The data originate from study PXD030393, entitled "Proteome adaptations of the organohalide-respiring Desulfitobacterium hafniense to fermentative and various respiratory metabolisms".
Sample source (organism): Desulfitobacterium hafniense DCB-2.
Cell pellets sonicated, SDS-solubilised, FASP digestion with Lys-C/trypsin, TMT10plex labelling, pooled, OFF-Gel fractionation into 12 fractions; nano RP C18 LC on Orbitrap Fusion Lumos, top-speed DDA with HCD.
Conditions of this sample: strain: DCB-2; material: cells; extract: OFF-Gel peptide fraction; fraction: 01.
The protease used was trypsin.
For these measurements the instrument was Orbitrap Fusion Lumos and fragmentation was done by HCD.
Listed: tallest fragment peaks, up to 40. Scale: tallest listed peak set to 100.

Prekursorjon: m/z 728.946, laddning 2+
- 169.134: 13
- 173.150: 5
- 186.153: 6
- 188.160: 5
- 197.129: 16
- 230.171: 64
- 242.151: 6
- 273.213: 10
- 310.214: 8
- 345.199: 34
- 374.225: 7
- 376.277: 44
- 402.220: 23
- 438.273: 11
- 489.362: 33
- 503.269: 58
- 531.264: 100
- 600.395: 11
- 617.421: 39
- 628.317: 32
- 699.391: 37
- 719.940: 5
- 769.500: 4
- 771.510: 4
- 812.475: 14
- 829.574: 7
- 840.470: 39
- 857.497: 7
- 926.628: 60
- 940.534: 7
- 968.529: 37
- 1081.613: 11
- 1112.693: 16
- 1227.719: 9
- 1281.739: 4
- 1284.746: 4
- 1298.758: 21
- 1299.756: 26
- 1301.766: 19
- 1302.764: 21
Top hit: (+229.16)-DGEPVIQLK(+229.16) [firm, 99%]
Mods: a TMT 6/10/11-plex tag on the N-terminus and a TMT 6/10/11-plex tag on K9 | Molecular formula: C60[13C]8H115N13[15N]2O19 | Explained intensity: 79% | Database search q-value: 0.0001 | Observed mass: 1455.877 Da | Order not shown by the fragments: V5-I6
Matched peaks:
- 169.134: 13 PV-CO internal
- 173.150: 5 ?
- 186.153: 6 ?
- 188.160: 5 ?
- 197.129: 16 PV internal
- 230.171: 64 tag ion
- 242.151: 6 IQ internal
- 273.213: 10 ?
- 310.214: 8 PVI internal
- 345.199: 34 b1
- 374.225: 7 a2
- 376.277: 44 y1
- 402.220: 23 b2
- 438.273: 11 PVIQ internal
- 489.362: 33 y2
- 503.269: 58 a3
- 531.264: 100 b3
- 600.395: 11 y3-NH3
- 617.421: 39 y3
- 628.317: 32 b4
- 699.391: 37 ?
- 719.940: 5 prec-H2O++
- 769.500: 4 ?
- 771.510: 4 ?
- 812.475: 14 a6
- 829.574: 7 y5
- 840.470: 39 b6
- 857.497: 7 ?
- 926.628: 60 y6
- 940.534: 7 a7
- 968.529: 37 b7
- 1081.613: 11 b8
- 1112.693: 16 y8
- 1227.719: 9 ?
- 1281.739: 4 ?
- 1284.746: 4 ?
- 1298.758: 21 ?
- 1299.756: 26 ?
- 1301.766: 19 ?
- 1302.764: 21 ?